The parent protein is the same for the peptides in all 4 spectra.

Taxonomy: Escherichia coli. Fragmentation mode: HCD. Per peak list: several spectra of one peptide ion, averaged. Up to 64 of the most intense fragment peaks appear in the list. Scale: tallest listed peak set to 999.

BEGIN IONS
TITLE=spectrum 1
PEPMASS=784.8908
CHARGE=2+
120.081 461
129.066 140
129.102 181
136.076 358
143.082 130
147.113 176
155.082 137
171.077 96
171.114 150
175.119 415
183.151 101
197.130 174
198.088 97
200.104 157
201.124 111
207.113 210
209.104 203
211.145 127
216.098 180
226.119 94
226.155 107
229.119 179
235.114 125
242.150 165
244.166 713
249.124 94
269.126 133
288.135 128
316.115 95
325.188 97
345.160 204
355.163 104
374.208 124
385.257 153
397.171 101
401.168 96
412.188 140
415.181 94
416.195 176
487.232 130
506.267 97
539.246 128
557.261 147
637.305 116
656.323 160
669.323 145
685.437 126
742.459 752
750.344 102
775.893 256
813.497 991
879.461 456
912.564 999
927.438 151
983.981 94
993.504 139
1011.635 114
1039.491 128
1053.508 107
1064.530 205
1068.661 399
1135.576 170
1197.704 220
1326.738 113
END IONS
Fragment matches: 147.113 y1 +K, 244.166 y2 +P, 506.267 y4 +FD, 669.323 y5 +Y, 879.461 y7 +PL, 993.504 y8 +N, 1064.530 y9 +A, 1135.576 y10 +A, 129.066 b2 +AG, 200.104 b3 +A, 129.102 y1-H2O, 226.155 y2-H2O, 269.126 b4-H2O, 416.195 b5-H2O, 487.232 b6-H2O, 775.893 prec-H2O++, 198.088 int(GAS-H2O), 216.098 int(GAS), 325.188 int(NPL), 374.208 int(PLY), 539.246 int(LYFD), 120.081 imm. F, 136.076 imm. Y
Putative IDs:
#1 AGASFAANPLYFDPK: 99%

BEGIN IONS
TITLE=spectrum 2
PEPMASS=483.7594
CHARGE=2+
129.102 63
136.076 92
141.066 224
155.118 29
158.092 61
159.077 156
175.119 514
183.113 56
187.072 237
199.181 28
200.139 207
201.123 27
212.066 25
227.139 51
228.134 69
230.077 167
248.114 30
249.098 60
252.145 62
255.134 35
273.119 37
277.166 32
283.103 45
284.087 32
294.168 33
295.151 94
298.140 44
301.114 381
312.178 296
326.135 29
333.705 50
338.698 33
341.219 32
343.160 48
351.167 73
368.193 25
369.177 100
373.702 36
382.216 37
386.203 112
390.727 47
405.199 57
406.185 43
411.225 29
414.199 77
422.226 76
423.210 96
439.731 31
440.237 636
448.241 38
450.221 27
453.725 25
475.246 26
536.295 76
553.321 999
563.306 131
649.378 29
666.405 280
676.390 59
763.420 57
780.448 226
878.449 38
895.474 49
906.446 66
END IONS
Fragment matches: 175.119 y1 +R, 312.178 y2 +H, 440.237 y3 +Q, 553.321 y4 +L, 277.166 y4++, 666.405 y5 +L, 333.705 y5++, 780.448 y6 +N, 390.727 y6++, 895.474 y7 +D, 448.241 y7++, 187.072 b2 +AD, 301.114 b3 +N, 414.199 b4 +L, 158.092 y1-NH3, 294.168 y2-H2O, 295.151 y2-NH3, 422.226 y3-H2O, 423.210 y3-NH3, 536.295 y4-NH3, 649.378 y5-NH3, 763.420 y6-NH3, 382.216 y6-NH3++, 878.449 y7-NH3, 439.731 y7-NH3++, 283.103 b3-H2O, 284.087 b3-NH3, 159.077 a2, 273.119 a3, 386.203 a4, 475.246 prec-NH3++, 200.139 int(NL-CO), 228.134 int(NL), 230.077 int(DN), 341.219 int(NLL), 343.160 int(DNL)
Putative IDs:
#1 ADNLLQHR: 99%

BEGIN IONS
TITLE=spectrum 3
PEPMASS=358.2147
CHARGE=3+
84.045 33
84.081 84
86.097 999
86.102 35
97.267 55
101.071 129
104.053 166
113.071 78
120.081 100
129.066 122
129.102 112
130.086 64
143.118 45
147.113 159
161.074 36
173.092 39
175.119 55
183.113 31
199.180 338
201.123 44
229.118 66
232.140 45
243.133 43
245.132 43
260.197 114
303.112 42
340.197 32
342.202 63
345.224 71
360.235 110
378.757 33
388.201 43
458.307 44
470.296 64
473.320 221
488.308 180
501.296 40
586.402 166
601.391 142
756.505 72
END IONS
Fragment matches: 147.113 y1 +K, 360.235 y3 +GR, 473.320 y4 +L, 586.402 y5 +I, 756.505 y7 +GL, 378.757 y7++, 501.296 y10++ +GGM, 129.066 b2 +AG, 129.102 y1-H2O, 130.086 y1-NH3, 101.071 a2, 303.112 int(GGMG), 84.081 imm. K-NH3, 86.097 imm. L/I, 104.053 imm. M
Putative IDs:
#1 AGGMGLILGRK: 99%

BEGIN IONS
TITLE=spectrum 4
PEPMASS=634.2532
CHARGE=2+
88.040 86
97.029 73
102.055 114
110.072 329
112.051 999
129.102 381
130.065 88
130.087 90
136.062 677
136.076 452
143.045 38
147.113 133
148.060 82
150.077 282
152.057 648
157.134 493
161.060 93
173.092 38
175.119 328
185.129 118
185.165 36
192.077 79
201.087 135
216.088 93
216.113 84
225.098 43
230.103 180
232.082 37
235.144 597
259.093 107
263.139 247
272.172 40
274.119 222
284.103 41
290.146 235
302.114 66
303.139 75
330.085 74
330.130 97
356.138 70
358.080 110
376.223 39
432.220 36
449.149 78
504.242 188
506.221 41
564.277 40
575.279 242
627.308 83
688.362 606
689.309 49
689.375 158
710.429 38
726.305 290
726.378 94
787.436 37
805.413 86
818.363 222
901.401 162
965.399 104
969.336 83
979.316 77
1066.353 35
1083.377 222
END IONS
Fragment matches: 175.119 y1 +R, 290.146 y2 +D, 506.221 y4 +TD, 726.305 y6 +GY, 969.336 y7 +Y(+79.97), 1083.377 y8 +N, 185.129 b2 +AI, 1066.353 y8-NH3, 157.134 a2, 88.040 imm. D, 136.076 imm. Y
Putative IDs:
#1 AINY(+79.97)GYTDDR: 95%

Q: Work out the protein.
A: Fructose-bisphosphate aldolase class 1 (fbaB, P0A991).

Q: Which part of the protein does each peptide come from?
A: ADNLLQHR (12-19), AGASFAANPLYFDPK (81-95), AINYGYTDDR (249-258), AGGMGLILGRK (312-322).

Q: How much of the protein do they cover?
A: 44 out of 350 residues (13%).